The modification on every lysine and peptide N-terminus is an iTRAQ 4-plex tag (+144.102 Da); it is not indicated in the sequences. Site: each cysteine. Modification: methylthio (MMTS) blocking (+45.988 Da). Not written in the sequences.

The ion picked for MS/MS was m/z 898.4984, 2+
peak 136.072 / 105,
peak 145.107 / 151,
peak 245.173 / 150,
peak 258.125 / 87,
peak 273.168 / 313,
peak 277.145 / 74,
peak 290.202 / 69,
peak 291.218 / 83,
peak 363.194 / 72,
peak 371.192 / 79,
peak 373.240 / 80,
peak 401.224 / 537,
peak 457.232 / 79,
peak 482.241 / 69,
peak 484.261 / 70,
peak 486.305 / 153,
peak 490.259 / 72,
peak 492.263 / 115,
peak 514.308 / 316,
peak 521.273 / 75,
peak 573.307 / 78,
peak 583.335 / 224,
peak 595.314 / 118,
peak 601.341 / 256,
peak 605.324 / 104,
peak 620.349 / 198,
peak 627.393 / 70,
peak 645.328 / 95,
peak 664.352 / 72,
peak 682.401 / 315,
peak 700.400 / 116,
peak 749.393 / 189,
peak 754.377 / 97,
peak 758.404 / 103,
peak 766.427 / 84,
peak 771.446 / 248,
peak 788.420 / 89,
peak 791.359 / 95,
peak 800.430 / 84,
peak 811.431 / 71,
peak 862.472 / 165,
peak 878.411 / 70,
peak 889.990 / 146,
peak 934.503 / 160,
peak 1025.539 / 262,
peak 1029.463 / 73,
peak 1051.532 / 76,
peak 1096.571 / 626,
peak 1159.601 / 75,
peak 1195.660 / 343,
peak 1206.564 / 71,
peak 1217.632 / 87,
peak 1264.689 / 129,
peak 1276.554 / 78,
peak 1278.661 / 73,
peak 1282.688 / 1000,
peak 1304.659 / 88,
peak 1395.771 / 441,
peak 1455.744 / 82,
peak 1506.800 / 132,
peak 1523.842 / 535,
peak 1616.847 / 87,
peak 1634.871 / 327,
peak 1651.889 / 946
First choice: QQISVAYLEQLFGR
Match confidence: very high, 99%
PTMs: only the fixed ones; Calculated mass: 1794.9750 Da; Mass error: +4.0 ppm; Backbone bonds with an ion: 9 of 13; Precursor neutral mass: 1794.982 Da
Peaks accounted for: 245.173 [a1]; 273.168 [b1]; 371.192 [internal-LEQ]; 401.224 [b2]; 514.308 [b3]; 583.335 [b4-H2O]; 601.341 [b4]; 620.349 [y5]; 682.401 [b5-H2O]; 700.400 [b5]; 749.393 [y6]; 771.446 [b6]; 862.472 [y7]; 889.990 [parent-NH3²⁺]; 934.503 [b7]; 1025.539 [y8]; 1096.571 [y9]; 1159.601 [b9-NH3]; 1195.660 [y10]; 1264.689 [y11-H2O]; 1282.688 [y11]; 1395.771 [y12]; 1506.800 [y13-NH3]; 1523.842 [y13]

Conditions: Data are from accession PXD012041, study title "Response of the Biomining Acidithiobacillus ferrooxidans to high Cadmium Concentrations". The sample originates from Acidithiobacillus ferrooxidans ATCC 53993. Cells washed, sonicated; proteins precipitated, reduced (TCEP), alkylated (MMTS), trypsin-digested, iTRAQ 4-plex labelled (114 control, 115 adapted 100 mM CdSO4, 116 75 mM CdSO4 shock), pooled; nanoLC C18 250 min gradient, TripleTOF 5600 IDA. Sample details: strain: ATCC 53993; material: cells; itraq mix: control (114), adapted to 100 mM CdSO4 (115), 60 min shock in 75 mM CdSO4 (116). Proteolytic enzyme: trypsin. Analysis was carried out on TripleTOF 5600.